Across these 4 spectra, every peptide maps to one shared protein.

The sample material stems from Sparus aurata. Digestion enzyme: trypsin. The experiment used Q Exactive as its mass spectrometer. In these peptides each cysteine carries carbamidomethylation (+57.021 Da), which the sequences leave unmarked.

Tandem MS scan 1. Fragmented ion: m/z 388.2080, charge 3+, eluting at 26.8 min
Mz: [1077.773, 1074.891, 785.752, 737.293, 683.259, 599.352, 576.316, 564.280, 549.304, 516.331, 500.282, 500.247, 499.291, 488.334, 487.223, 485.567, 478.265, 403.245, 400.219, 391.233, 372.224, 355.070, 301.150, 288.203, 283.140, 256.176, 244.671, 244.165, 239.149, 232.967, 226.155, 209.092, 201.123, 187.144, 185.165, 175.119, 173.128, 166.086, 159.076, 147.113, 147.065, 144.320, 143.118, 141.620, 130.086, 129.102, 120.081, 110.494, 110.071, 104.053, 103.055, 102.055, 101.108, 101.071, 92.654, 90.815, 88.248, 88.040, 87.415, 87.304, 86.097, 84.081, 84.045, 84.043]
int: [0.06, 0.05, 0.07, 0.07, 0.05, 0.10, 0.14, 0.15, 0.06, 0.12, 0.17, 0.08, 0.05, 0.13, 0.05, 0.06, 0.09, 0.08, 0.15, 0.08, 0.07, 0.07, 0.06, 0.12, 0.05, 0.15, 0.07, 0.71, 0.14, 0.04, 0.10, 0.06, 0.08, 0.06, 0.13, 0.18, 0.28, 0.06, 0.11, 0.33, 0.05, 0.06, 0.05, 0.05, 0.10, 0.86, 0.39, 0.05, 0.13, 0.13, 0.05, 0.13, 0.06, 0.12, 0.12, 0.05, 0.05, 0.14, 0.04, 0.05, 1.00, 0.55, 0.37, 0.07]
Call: VKGDVDASFPK (99%)
Peak labels: 84.081 (immonium K-NH3), 88.040 (immonium D), 101.108 (immonium K), 120.081 (immonium F), 129.102 (y1-H2O+), 130.086 (y1-NH3+), 147.113 (y1+), 226.155 (y2-H2O+), 244.165 (y2+), 301.150 (int KGD), 372.224 (a4+), 391.233 (y3+), 400.219 (b4+), 478.265 (y4+), 499.291 (b5+), 500.247 (b10-NH3++), 549.304 (y5+)

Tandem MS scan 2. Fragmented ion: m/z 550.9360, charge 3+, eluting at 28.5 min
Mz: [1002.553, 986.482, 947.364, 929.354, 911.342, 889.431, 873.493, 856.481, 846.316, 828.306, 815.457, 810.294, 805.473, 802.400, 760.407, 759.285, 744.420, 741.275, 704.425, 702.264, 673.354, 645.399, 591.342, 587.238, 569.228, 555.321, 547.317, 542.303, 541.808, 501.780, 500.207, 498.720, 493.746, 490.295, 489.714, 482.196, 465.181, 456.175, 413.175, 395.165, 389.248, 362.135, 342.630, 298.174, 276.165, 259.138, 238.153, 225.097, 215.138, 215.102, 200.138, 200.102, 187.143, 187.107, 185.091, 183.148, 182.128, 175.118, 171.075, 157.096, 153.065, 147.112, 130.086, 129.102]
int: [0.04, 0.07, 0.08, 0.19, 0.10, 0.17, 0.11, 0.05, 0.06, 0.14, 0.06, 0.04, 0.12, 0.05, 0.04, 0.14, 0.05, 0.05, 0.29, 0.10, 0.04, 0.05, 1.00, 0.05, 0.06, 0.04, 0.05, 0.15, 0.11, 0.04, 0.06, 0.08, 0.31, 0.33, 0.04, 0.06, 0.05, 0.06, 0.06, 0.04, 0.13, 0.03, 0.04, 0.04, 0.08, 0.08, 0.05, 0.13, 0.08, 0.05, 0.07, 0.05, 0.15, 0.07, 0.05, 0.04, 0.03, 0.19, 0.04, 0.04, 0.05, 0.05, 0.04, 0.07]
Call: HSSTSSDGSTITTITR (99%)
Peak labels: 175.118 (y1+), 187.143 (int TI-CO), 215.138 (int TI), 225.097 (b2+), 259.138 (y2-NH3+), 276.165 (y2+), 342.630 (b7-H2O++), 389.248 (y3+), 395.165 (b4-H2O+), 413.175 (b4+), 465.181 (b10-H2O++), 482.196 (b5-H2O+), 490.295 (y4+), 500.207 (b5+), 569.228 (b6-H2O+), 587.238 (b6+), 591.342 (y5+), 702.264 (b7+), 704.425 (y6+), 741.275 (b8-H2O+), 759.285 (b8+), 805.473 (y7+), 828.306 (b9-H2O+), 846.316 (b9+), 929.354 (b10-H2O+), 947.364 (b10+)

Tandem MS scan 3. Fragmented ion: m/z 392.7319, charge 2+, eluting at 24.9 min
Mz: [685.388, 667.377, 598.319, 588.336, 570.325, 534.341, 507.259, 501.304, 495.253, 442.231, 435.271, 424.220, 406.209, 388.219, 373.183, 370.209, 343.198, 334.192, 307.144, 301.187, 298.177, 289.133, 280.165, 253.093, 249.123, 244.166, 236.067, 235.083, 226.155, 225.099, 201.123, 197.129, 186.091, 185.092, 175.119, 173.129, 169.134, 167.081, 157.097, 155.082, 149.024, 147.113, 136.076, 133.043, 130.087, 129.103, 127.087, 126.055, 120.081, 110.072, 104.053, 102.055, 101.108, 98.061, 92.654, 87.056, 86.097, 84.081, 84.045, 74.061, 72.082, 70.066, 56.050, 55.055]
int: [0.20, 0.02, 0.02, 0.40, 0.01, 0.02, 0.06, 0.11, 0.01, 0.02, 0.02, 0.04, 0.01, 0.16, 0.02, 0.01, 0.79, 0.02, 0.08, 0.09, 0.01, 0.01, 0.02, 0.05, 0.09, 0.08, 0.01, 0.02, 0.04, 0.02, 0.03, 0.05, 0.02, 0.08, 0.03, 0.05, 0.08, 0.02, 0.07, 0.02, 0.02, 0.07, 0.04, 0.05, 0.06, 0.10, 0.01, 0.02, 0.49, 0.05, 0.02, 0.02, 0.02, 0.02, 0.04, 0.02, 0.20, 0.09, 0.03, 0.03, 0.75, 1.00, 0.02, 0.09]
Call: VPSISGPK (99%)
Peak labels: 70.066 (immonium P), 72.082 (immonium V), 84.081 (immonium K-NH3), 86.097 (immonium L/I), 101.108 (immonium K), 127.087 (int GP-CO), 129.103 (y1-H2O+), 130.087 (y1-NH3+), 147.113 (y1+), 155.082 (int GP), 157.097 (int PS-CO), 167.081 (int PS-H2O), 169.134 (a2+), 173.129 (int SI-CO), 185.092 (int PS), 197.129 (b2+), 201.123 (int SI), 226.155 (y2-H2O+), 244.166 (y2+), 280.165 (int PSI-H2O), 298.177 (int PSI), 301.187 (y3+), 334.192 (y7-H2O++), 343.198 (y7++), 370.209 (y4-H2O+), 388.219 (y4+), 442.231 (int PSISG), 501.304 (y5+), 570.325 (y6-H2O+), 588.336 (y6+), 667.377 (y7-H2O+), 685.388 (y7+)

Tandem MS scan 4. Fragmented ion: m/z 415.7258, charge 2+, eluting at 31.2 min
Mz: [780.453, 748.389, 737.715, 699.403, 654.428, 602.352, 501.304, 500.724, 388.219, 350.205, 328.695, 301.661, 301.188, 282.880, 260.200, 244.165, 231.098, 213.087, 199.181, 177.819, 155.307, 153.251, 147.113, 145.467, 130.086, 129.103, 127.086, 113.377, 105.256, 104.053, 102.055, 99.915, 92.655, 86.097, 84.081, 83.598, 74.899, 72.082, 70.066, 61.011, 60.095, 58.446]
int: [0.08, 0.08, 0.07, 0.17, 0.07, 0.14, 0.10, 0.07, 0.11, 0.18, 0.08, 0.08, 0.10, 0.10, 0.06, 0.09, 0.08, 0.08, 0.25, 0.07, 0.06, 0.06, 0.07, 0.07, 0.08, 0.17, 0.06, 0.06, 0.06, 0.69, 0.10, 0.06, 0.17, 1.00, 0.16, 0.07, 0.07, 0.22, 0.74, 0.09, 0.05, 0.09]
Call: MPTISGPK (99%)
Peak labels: 70.066 (immonium P), 84.081 (immonium K-NH3), 86.097 (immonium L/I), 104.053 (immonium M), 129.103 (y1-H2O+), 130.086 (y1-NH3+), 147.113 (y1+), 244.165 (y2+), 301.188 (y3+), 350.205 (y7++), 388.219 (y4+), 501.304 (y5+), 602.352 (y6+), 699.403 (y7+)

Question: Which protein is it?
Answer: AHNAK nucleoprotein (AHNAK, A0A671VWS5).